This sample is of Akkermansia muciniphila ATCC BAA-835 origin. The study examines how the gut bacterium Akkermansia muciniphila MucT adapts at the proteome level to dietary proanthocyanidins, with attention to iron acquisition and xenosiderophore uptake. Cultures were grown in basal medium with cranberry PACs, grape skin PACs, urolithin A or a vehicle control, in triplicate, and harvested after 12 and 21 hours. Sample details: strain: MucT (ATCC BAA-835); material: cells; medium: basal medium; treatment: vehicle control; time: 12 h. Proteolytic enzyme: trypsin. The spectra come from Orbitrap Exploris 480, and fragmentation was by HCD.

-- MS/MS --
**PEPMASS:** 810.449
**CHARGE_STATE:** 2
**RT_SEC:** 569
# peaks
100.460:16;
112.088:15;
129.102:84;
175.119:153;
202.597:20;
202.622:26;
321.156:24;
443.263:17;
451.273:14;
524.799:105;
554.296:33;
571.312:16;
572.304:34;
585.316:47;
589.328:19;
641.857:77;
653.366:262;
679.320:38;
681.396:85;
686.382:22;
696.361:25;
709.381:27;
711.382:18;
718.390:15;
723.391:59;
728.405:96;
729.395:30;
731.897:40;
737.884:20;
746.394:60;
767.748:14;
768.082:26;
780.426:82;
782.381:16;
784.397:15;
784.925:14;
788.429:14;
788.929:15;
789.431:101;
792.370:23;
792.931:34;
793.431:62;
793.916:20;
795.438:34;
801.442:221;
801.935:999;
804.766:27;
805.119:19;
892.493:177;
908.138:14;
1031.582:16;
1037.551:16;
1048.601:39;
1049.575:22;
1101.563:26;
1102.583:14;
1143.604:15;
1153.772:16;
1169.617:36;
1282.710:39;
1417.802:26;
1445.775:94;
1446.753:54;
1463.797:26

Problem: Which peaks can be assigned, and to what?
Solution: y1 = 175.119, y3 = 451.273, y7 = 795.438, y8 = 892.493, y9 = 1048.601, y9++ = 524.799, y11++ = 653.366, y13++ = 746.394, b4 = 443.263, b5 = 572.304, b6 = 728.405, b11 = 1169.617, b11++ = 585.316, b12 = 1282.710, b12++ = 641.857, b13 = 1445.775, b13++ = 723.391, y2-NH3 = 321.156, y12-NH3++ = 709.381, y13-NH3++ = 737.884, b5-H2O = 554.296, b6-NH3 = 711.382, p-H2O++ = 801.442, p-NH3++ = 801.935, imm(R-NH3) = 112.088

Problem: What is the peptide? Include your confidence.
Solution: KGEKERPSSAVLYR
Chance of being right: 0.99
Alternatives: n/a

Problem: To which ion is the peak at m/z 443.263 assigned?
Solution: The ion b4 gives the peak at m/z 443.263; it corresponds to the first 4 residues (KGEK), charge 1+.

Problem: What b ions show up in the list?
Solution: b4, b5, b6, b11, b12 and b13.

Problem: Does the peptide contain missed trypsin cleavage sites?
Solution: 2 missed: after K1 and K4.

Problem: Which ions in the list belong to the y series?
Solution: y1, y3, y7, y8, y9, y11 and y13.